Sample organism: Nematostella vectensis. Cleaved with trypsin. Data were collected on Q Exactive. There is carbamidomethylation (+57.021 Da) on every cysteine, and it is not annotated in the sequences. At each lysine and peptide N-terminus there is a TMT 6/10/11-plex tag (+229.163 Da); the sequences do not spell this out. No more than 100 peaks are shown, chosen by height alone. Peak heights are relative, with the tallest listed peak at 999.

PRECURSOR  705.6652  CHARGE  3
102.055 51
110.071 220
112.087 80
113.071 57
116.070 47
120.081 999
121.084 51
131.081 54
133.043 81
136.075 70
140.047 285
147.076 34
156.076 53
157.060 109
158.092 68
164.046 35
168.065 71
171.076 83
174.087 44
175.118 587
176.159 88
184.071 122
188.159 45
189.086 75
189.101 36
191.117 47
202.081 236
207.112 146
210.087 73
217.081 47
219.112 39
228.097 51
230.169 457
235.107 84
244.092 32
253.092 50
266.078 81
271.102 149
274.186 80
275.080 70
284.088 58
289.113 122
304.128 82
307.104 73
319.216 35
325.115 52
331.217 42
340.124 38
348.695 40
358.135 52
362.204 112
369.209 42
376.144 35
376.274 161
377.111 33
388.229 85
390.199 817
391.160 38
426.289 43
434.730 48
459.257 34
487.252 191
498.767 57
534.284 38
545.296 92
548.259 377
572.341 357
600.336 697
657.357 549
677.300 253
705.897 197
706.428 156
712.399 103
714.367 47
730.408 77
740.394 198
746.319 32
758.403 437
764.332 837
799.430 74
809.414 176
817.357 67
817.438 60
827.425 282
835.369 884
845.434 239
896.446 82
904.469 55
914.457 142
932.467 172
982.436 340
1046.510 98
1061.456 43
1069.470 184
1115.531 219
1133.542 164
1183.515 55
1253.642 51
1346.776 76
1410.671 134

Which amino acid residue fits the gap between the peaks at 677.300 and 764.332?
Taking the difference yields 87.032, in agreement with serine (S), residue mass 87.032.

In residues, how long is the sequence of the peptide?
Its length is 17 residues.

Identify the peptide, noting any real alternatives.
CPLGTSSNSFASECNVR [99%]

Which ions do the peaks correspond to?
imm(F) = 120.081, y7 = 835.369, y6 = 764.332, b1 = 390.199, b3 = 600.336, y1 = 175.118, b4 = 657.357, tag ion = 230.169, b5 = 758.403, y4 = 548.259, a3 = 572.341, y8 = 982.436, b6-H2O = 827.425, y5 = 677.300, b6 = 845.434, SN internal = 202.081, b9-H2O = 1115.531, b5-H2O = 740.394, b2 = 487.252, y9 = 1069.470, b7 = 932.467, b9 = 1133.542, SSN-H2O internal = 271.102, SF-CO internal = 207.112, b7-H2O = 914.457, SSN internal = 289.113, SN-H2O internal = 184.071, a1 = 362.204, b8 = 1046.510, y3 = 388.229, SF internal = 235.107, TS-H2O internal = 171.076, imm(C(cam)) = 133.043, y2 = 274.186, imm(R-NH3) = 112.087, a5 = 730.408, TS internal = 189.086, CN internal = 275.080, y1-NH3 = 158.092, y7-H2O = 817.357, a6 = 817.438, a7 = 904.469, y10 = 1183.515, imm(F) iso1 = 121.084, imm(E) = 102.055, FA-CO internal = 191.117, SE internal = 217.081, SN-CO internal = 174.087, PLGT internal = 369.209, FA internal = 219.112, SSNS internal = 376.144, a2 = 459.257, SEC internal = 377.111, y6-H2O = 746.319

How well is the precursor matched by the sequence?
Computed m/z 705.6647, giving +0.7 ppm error.